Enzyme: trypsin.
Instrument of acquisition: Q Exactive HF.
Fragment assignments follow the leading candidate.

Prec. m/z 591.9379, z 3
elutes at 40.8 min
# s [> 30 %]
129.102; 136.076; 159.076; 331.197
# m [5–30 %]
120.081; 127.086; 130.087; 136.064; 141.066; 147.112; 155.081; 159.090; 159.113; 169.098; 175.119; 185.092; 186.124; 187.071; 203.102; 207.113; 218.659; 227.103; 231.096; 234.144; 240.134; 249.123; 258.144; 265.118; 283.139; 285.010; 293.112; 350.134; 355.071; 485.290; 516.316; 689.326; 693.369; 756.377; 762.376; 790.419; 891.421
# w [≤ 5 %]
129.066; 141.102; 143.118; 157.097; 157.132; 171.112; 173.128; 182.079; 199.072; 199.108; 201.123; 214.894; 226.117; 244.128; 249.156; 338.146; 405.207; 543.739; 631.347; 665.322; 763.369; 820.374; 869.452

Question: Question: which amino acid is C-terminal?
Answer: Residue: lysine (K).

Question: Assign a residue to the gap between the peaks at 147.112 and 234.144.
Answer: The difference is 87.032, which corresponds to serine (S), residue mass 87.032.

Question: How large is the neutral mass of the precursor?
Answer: From (m/z − 1.00728) × 3 we get 1772.792 Da.

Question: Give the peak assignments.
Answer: 147.112 is y1, 234.144 is y2, 331.197 is y3, 516.316 is y5, 762.376 is y7, 891.421 is y8, 187.071 is b2, 350.134 is b3, 129.102 is y1-H2O, 130.087 is y1-NH3, 157.097 is y3-H2O++, 159.076 is a2, 185.092 is int. PS, 186.124 is int. GK, 240.134 is int. EK-H2O, 258.144 is int. EK, 265.118 is int. YE-CO, 293.112 is int. YE, 120.081 is F immonium, 136.076 is Y immonium

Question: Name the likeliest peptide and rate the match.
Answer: DAYEFEKEMDGKPSK, probability 0.99